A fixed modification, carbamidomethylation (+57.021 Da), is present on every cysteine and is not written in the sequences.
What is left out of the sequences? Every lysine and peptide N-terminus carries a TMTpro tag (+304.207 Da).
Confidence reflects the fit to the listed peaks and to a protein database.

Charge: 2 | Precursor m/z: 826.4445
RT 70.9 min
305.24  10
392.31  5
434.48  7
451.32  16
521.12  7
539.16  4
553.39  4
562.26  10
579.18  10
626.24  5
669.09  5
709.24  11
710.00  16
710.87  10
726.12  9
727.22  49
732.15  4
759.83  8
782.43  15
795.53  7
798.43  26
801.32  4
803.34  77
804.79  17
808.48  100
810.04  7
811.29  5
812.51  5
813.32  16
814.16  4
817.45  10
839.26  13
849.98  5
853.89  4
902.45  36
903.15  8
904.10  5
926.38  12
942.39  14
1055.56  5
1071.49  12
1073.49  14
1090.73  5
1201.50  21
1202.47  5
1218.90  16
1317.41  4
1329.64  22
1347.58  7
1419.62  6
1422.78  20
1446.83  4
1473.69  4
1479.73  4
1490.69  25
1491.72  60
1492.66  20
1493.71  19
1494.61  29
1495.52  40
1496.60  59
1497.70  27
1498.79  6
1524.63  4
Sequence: T[+27.9949]FEESFQK
How sure: 0.90
Not ruled out: none
Modifications: formylation on T1; Molecular formula: C63[13C]14H116N12[15N]4O23; Theoretical neutral mass: 1650.8750 Da; Precursor mass error: -0.4 ppm; Share of listed intensity explained: 21%; Cleavages seen: 6 of 7; Measured neutral mass: 1650.874 Da; Residues whose order the peaks leave open: T1-F2
Annotation: 451.32 = y1; 579.18 = y2; 726.12 = y3; 813.32 = y4; 942.39 = y5; 1071.49 = y6; 710.00 = b3; 839.26 = b4; 926.38 = b5; 1073.49 = b6; 1201.50 = b7; 562.26 = y2-NH3; 709.24 = y3-NH3; 795.53 = y4-H2O; 1055.56 = b6-H2O; 553.39 = a2; 811.29 = a4; 817.45 = precursor-H2O^2; 814.16 = y4+i; 1202.47 = b7+i

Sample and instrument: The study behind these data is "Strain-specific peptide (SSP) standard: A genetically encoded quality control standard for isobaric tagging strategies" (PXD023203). Derived from Mus musculus. Enzymatic digestion was performed using trypsin. Acquisition details: instrument Orbitrap Eclipse, fragmentation CID. Fragments were measured at unit resolution, so match them within 0.5 m/z.